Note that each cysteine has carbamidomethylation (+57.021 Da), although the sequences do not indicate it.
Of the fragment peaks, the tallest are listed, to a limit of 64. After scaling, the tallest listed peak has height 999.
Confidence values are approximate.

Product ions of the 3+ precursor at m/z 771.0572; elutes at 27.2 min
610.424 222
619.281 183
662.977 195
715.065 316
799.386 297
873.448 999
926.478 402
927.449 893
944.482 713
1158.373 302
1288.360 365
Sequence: SPEKEEVQPETLATPTQSPSR
Assignment confidence: 0.60
Other candidates: n/a
Ion assignments:
610.424 222 "?"
619.281 183 "b11-NH3^2"
662.977 195 "?"
715.065 316 "?"
799.386 297 "b7"
873.448 999 "y8"
926.478 402 "y9-H2O"
927.449 893 "b8"
944.482 713 "y9"
1158.373 302 "?"
1288.360 365 "?"

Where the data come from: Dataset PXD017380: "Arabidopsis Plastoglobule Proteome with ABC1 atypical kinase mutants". The sample analysed here came from Arabidopsis thaliana. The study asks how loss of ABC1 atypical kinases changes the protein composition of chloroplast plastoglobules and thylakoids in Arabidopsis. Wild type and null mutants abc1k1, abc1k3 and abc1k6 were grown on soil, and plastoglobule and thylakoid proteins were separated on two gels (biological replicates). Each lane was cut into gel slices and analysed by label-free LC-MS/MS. The sample: strain: Col-0; time: 2.5 weeks growth; medium: soil, 16 hour photoperiod. The enzyme used for digestion was trypsin. Data were collected on Q Exactive.